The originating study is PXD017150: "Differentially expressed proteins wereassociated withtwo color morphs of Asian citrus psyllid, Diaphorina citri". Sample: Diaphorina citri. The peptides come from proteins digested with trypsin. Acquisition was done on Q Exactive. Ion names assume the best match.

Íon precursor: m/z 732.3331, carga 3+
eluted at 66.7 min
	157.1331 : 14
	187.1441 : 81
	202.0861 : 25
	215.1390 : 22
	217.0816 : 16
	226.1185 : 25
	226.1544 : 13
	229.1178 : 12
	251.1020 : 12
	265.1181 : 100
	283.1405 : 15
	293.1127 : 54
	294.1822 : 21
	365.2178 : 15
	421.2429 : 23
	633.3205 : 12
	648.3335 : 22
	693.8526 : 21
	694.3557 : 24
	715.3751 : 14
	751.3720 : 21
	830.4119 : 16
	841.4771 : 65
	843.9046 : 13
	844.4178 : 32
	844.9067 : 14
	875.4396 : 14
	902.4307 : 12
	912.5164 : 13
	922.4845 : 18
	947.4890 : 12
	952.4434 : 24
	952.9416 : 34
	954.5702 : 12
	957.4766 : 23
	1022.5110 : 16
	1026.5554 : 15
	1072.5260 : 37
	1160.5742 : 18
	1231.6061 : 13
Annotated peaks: y2 +FK (294.18), y3 +A (365.22), y5 +HM (633.32), y7 +LE (875.44), y8 +F (1022.51), y12^2 (693.85), y13^2 +N(+0.98) (751.37), y15^2 +AN (843.90), b2 +YE (293.11), a2 (265.12), y12^2 13C (694.36)
Match: YETDANN(+0.98)GVAHFLEHMAFK (good, 90%)
Modifications: deamidation on N7
Elemental formula: C98H139N25O31S
Matched intensity: 32%
From protein: Mitochondrial-processing peptidase subunit beta-like (LOC103504947, A0A1S4ET77)
Protein positions: 79-97
Protein's organism: Diaphorina citri
Observed mass: 2193.977 Da
Residues the ladder does not order: Y1-E2, T3-D4, A5-N6, G8-H11, L13-E14, H15-M16, F18-K19